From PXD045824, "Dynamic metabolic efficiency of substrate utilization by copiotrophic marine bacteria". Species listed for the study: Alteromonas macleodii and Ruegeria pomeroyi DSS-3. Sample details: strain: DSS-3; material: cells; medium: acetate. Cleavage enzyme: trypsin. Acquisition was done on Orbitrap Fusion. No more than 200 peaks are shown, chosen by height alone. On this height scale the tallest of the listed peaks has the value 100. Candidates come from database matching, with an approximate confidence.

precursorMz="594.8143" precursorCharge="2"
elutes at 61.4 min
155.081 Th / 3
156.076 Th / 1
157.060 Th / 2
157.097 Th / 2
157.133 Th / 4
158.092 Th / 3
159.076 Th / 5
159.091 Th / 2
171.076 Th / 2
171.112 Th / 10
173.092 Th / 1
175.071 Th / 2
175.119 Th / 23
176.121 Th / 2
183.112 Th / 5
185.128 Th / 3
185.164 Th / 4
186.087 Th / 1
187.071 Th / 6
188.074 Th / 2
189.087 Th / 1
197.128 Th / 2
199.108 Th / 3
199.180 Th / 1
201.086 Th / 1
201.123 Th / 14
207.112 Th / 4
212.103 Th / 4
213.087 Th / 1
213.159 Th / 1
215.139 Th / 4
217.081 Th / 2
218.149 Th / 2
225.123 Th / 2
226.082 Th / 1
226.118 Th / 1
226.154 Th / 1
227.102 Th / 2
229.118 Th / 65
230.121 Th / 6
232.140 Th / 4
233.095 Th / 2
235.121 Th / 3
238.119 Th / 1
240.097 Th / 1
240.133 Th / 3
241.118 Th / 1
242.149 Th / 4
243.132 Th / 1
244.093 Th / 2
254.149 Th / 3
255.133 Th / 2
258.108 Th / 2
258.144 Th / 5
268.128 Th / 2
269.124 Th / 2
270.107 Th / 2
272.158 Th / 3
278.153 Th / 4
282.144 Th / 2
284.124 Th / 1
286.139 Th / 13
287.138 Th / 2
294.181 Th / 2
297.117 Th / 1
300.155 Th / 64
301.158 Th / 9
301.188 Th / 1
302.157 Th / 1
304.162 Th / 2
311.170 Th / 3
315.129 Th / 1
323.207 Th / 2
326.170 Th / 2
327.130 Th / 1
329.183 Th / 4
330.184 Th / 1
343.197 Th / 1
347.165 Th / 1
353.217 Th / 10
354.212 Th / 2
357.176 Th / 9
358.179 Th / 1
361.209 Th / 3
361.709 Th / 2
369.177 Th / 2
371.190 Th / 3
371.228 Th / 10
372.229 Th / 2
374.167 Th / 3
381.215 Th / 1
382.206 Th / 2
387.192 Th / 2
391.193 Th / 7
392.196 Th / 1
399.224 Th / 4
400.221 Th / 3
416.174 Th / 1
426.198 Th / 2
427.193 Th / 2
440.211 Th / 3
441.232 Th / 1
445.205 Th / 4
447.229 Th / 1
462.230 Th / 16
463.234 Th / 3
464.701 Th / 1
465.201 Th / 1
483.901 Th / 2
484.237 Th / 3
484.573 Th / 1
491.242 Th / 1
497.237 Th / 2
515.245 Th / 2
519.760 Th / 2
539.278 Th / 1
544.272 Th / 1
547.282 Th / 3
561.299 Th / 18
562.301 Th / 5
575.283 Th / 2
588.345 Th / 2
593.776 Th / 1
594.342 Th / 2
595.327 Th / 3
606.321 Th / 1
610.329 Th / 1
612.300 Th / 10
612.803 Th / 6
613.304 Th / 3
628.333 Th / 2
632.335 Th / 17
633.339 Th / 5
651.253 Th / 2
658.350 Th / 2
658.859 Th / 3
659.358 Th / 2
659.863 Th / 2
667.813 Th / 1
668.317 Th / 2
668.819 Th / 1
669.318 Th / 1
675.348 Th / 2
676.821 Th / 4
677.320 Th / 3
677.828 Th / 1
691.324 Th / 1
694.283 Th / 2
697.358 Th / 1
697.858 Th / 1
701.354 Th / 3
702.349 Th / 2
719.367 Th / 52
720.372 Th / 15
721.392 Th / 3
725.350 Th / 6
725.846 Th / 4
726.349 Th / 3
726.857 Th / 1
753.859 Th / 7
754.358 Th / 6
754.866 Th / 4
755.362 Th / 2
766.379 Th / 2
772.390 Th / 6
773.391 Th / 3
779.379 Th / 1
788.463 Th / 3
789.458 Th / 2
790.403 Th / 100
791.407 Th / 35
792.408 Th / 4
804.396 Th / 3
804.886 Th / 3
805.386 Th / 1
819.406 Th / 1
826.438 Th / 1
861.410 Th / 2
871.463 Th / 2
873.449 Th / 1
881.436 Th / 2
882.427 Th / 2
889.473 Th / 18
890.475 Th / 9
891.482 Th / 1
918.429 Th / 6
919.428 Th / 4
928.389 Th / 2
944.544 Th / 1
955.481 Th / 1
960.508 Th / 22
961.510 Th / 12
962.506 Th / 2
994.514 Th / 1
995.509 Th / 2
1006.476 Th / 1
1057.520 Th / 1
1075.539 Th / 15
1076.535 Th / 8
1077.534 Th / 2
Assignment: IDAVASAVASER
Conf.: 99%
Calculated monoisotopic mass: 1187.6146 Da | Error: -0.5 ppm | Matched intensity: 69% | Cleavages seen: 11 of 11 | Protein: Pyruvate, phosphate dikinase (ppdK, Q5LTQ4) | Location: 690-701 | Species: Ruegeria pomeroyi | Precursor neutral mass: 1187.614 Da
Peak labels: y1 = 175.119 | y2 = 304.162 | y3 = 391.193 | y4 = 462.230 | y5 = 561.299 | y6 = 632.335 | y7 = 719.367 | y8 = 790.403 | y9 = 889.473 | y10 = 960.508 | y11 = 1075.539 | b2 = 229.118 | b3 = 300.155 | b4 = 399.224 | b7 = 628.333 | y1-NH3 = 158.092 | y2-NH3 = 287.138 | y3-NH3 = 374.167 | y4-NH3 = 445.205 | y5-NH3 = 544.272 | y7-H2O = 701.354 | y8-H2O = 772.390 | y8-NH3 2+ = 387.192 | y9-H2O = 871.463 | y11-H2O = 1057.520 | b3-H2O = 282.144 | b4-H2O = 381.215 | b6-H2O = 539.278 | a2 = 201.123 | a3 = 272.158 | a4 = 371.228 | internal AS = 159.076 | internal AV = 171.112 | internal DA = 187.071 | internal SE-CO = 189.087 | internal SE = 217.081 | internal VAS-H2O = 240.133 | internal AVA = 242.149 | internal VAS = 258.144 | internal DAV = 286.139 | internal AVAS = 329.183 | internal DAVA = 357.176 | y1 13C = 176.121 | internal DA 13C = 188.074 | b2 13C = 230.121 | b3 13C = 301.158 | internal AVAS 13C = 330.184 | internal DAVA 13C = 358.179 | a4 13C = 372.229 | y3 13C = 392.196 | y4 13C = 463.234 | y5 13C = 562.301 | y6 13C = 633.339 | y7 13C = 720.372 | y8-H2O 13C = 773.391 | y8 13C = 791.407 | y8 13C2 = 792.408 | y9 13C = 890.475 | y9 13C2 = 891.482 | y10 13C = 961.510 | y10 13C2 = 962.506 | y11 13C = 1076.535 | y11 13C2 = 1077.534
Probable second peptide in the scan: GVLGADQSIDGR (2+, m/z 594.30): b2 = 157.097 | y2 = 232.140 | y3 = 347.165 | y5 = 547.282 | y8 = 861.410 | y9 = 918.429